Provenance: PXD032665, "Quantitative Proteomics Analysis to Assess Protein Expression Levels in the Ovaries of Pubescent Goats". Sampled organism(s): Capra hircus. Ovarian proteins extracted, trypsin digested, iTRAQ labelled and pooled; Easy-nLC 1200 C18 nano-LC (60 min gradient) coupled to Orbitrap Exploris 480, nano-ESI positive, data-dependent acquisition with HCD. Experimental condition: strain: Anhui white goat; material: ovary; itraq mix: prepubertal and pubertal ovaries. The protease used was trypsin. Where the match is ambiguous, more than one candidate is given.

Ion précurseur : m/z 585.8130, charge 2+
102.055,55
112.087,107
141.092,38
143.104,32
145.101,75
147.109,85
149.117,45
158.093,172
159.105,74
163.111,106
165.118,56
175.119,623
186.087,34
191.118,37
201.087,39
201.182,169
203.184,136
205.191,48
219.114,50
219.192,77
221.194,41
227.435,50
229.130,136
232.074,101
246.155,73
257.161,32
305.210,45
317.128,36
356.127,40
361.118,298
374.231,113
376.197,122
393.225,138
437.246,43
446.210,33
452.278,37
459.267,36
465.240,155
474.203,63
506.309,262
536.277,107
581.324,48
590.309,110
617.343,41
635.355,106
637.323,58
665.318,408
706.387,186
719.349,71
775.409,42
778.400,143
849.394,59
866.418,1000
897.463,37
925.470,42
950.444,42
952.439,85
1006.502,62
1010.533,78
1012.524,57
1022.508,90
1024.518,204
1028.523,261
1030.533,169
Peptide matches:
* (itraq8)-C(cam)AEIFAR (almost certain, 99%)
Modified residues: an iTRAQ 8-plex tag on the N-terminus and carbamidomethylation on C1 | Precursor mass error: -4.7 ppm | Explained intensity: 41% | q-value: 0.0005 | Protein match: Phenylalanine--tRNA ligase beta subunit (FARSB, A0A452EKA8) | Protein positions: 548-554 | Residues the ladder does not order: none
Identified fragments: 102.06: imm E; 112.09: imm R-NH3; 158.09: y1-NH3+; 175.12: y1+; 229.13: y2-NH3+; 246.16: y2+; 305.21: cleaved tag; 376.20: y3-NH3+; 393.23: y3+; 437.25: a1+; 465.24: b1+; 506.31: y4+; 536.28: b2+; 617.34: y5-H2O+; 635.36: y5+; 637.32: a3+; 665.32: b3+; 706.39: y6+; 778.40: b4+; 925.47: b5+